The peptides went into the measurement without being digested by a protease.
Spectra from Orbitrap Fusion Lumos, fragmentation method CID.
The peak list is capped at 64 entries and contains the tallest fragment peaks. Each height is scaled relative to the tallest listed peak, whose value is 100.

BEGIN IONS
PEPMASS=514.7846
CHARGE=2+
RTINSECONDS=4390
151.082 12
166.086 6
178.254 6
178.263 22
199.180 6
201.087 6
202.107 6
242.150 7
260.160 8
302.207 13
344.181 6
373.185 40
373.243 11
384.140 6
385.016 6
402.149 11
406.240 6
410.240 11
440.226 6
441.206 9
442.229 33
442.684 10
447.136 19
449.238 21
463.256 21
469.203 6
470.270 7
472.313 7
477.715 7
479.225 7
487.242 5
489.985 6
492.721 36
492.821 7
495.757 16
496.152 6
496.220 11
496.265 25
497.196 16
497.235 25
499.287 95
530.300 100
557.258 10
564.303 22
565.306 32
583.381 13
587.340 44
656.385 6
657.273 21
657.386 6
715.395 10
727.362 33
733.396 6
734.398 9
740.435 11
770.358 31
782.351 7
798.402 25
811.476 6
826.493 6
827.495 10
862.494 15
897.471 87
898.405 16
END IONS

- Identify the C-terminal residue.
  Leucine or isoleucine, L/I.

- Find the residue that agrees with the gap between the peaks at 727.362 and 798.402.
  Delta = 71.040; match: alanine (A) (residue mass 71.037).

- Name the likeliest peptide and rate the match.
  AEIGADGIAVI (prob. 98%)

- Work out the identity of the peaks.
  m/z 201.087: b2
m/z 242.150: int IGA
m/z 302.207: y3
m/z 442.229: b5
m/z 472.313: y5
m/z 557.258: b6
m/z 587.340: y6
m/z 715.395: y8
m/z 727.362: b8
m/z 798.402: b9
m/z 897.471: b10

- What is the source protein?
  N-acetylneuraminate lyase (NPL, Q9BXD5), residues 101 to 111.

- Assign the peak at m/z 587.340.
  m/z 587.340, ion y6, the last 6 residues (DGIAVI), charge 1+.

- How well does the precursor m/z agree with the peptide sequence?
  -0.3 ppm, based on a calculated m/z of 514.7848.

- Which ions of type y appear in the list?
  y3, y5, y6 and y8.